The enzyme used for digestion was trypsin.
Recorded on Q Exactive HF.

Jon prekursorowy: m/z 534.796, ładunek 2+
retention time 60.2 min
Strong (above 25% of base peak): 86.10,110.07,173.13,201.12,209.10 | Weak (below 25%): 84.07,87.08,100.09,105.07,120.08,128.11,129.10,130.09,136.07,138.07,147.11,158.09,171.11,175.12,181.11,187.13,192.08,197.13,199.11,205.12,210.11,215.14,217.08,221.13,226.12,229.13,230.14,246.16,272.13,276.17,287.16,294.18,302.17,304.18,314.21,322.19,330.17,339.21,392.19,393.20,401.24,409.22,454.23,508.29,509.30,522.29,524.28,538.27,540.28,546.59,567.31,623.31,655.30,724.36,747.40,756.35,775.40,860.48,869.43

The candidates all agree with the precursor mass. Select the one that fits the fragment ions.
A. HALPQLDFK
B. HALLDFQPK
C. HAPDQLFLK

A
Match counts for b and y ions: 8 for A, 5 for B and 3 for C.

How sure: near certain
Fragment annotation: 86.10 = L/I immonium | 110.07 = H immonium | 120.08 = F immonium | 129.10 = y1-H2O | 130.09 = y1-NH3 | 147.11 = y1 | 181.11 = a2 | 209.10 = b2 | 210.11 = b2 iso1 | 276.17 = y2-H2O | 294.18 = y2 | 304.18 = b3-H2O | 322.19 = b3 | 454.23 = int. PQLD | 522.29 = y4 | 747.40 = y6 | 775.40 = b7 | 860.48 = y7